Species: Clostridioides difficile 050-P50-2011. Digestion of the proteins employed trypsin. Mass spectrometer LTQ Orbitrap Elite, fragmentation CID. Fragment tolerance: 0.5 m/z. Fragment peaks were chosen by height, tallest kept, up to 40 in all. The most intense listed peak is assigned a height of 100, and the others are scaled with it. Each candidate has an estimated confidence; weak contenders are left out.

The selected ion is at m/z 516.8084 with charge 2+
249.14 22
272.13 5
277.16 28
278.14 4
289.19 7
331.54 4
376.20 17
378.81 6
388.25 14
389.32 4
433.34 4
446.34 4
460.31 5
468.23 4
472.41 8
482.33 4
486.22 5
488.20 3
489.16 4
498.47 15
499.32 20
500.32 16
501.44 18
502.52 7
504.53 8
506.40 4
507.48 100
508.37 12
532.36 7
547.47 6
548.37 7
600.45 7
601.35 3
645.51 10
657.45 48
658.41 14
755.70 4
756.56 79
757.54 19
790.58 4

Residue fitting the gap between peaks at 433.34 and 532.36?
Subtraction gives 99.02, which matches the residue mass of valine (V) (99.07).

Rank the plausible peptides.
LYVGVIPSGK, 99%

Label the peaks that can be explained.
  388.25 y4+
  501.44 y5+
  600.45 y6+
  657.45 y7+
  756.56 y8+
  378.81 y8++
  460.31 y9++
  277.16 b2+
  376.20 b3+
  433.34 b4+
  532.36 b5+
  645.51 b6+
  249.14 a2+
  507.48 precursor-H2O++
  389.32 y4+ iso1
  502.52 y5+ iso1
  601.35 y6+ iso1
  658.41 y7+ iso1
  757.54 y8+ iso1